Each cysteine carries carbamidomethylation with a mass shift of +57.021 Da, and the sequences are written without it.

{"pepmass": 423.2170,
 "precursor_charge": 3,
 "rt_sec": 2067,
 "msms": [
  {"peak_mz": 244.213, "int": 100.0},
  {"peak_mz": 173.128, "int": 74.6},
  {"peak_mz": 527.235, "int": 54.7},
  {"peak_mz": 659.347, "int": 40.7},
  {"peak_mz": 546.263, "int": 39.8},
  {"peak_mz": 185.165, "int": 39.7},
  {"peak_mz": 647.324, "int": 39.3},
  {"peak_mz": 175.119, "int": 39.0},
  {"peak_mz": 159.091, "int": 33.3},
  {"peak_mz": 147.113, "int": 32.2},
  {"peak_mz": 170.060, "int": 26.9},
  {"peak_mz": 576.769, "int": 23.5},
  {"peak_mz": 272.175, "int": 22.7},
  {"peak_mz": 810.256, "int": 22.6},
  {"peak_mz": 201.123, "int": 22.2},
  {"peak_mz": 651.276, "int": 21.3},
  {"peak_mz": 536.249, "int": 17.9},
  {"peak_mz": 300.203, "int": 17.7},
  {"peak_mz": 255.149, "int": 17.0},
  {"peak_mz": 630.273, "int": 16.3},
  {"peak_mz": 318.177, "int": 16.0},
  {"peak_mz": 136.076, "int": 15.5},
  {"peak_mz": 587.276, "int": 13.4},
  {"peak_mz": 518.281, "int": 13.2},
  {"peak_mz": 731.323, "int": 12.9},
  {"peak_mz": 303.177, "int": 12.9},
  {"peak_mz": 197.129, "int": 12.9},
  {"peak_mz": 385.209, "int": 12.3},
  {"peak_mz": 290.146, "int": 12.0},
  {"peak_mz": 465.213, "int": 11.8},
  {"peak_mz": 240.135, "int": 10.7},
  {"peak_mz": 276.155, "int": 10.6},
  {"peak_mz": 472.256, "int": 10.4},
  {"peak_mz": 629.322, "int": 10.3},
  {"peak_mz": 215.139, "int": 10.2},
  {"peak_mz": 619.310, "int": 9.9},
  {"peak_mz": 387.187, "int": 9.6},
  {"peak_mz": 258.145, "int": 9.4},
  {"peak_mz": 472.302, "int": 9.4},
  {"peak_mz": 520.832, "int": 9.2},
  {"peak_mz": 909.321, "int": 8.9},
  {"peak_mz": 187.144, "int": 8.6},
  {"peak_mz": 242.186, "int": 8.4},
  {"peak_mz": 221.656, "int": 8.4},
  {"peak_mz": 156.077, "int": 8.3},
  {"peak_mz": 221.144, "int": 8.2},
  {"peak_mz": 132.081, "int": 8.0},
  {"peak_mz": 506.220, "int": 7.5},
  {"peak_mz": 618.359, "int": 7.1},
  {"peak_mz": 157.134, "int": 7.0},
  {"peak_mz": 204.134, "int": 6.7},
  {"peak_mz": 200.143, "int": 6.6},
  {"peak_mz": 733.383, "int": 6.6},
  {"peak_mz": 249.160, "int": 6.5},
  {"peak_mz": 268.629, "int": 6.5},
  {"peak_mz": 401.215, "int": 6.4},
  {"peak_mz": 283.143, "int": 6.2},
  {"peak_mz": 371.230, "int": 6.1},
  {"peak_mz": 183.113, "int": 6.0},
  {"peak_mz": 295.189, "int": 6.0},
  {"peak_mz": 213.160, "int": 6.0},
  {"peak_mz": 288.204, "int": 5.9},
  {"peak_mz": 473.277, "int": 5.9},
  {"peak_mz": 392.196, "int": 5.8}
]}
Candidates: {"IKEVFDAM(+15.99)NGK": "90%"}
Modifications: oxidation on M8; Formula: C55H90N14O18S; Precursor error: +1.1 ppm; Explained intensity: 13%; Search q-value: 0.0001; Protein: 60S acidic ribosomal protein P2, putative (EHI_138770, C4M4I3); Protein positions: 38-48; Protein's organism: Entamoeba histolytica; Order not shown by the fragments: I1-K2, V4-F5
Fragment annotation:
147.11 y1
204.13 y2
318.18 y3
465.21 y4
536.25 y5
268.63 y5++
651.28 y6
242.19 b2
371.23 b3
401.22 y4-CH4SO
587.28 y6-CH4SO

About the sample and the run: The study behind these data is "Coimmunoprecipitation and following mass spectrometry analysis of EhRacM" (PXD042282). The biological source of the sample is Entamoeba histolytica HM-1:IMSS. Sample conditions: strain: HM-1:IMSS; material: trophozoites; genotype: HA-EhRacM overexpression; treatment: DSP crosslinking; medium: BIS medium; extract: anti-HA co-immunoprecipitation eluate. The protease used was trypsin. Mass spectrometer used: Orbitrap Fusion Lumos.